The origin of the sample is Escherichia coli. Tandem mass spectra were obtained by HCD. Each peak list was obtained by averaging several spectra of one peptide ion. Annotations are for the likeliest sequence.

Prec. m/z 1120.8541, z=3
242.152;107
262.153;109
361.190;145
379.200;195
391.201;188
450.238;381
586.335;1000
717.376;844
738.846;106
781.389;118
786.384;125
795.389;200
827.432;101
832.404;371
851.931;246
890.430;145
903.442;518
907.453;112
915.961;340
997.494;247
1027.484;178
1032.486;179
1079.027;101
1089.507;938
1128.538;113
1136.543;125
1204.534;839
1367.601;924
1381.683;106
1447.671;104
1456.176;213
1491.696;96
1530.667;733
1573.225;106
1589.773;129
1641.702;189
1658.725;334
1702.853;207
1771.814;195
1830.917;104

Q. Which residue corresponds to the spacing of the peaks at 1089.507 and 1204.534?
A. The observed gap, 115.027, agrees with the residue mass of aspartate (D), 115.027.

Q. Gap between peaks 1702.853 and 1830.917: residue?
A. The observed gap, 128.064, agrees with the residue mass of glutamine (Q), 128.059.

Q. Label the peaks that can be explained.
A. 262.15 (y2 +SR), 586.34 (y6), 717.38 (y7 +M), 832.40 (y8 +D), 903.44 (y9 +A), 1032.49 (y10 +E), 1089.51 (y11 +G), 1204.53 (y12 +D), 1367.60 (y13 +Y), 1530.67 (y14 +Y), 1658.73 (y15 +Q), 1771.81 (y16 +L), 1456.18 (y26^2+), 1491.70 (y27^2+ +A), 1573.23 (y28^2+ +Y), 379.20 (b3 +SKY), 450.24 (b4 +A), 890.43 (b8), 1027.48 (b9 +H), 1128.54 (b10 +T), 738.85 (b13^2+ +FNS), 1589.77 (b14 +L), 795.39 (b14^2+), 1702.85 (b15 +L), 851.93 (b15^2+), 1830.92 (b16 +Q), 915.96 (b16^2+), 997.49 (b17^2+ +Y), 1079.03 (b18^2+ +Y), 1136.54 (b19^2+ +D), 1641.70 (y15-NH3), 1447.67 (y26-NH3^2+), 361.19 (b3-H2O), 786.38 (b14-H2O^2+), 907.45 (b16-NH3^2+), 242.15 (internal LQ)

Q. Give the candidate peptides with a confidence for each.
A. SKYAPDEVHTFNSLLQYYDGEADMPGGLSR (almost certain, 99%)

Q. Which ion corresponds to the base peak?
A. The ion y6 gives the peak at m/z 586.335; it corresponds to the last 6 residues (PGGLSR), charge 1+.

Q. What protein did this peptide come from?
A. Fe(3+) dicitrate transport protein FecA (fecA, P13036), residues 320 to 349.

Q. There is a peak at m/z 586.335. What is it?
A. m/z 586.335 is due to y6, that is, the last 6 residues (PGGLSR), charge 1+.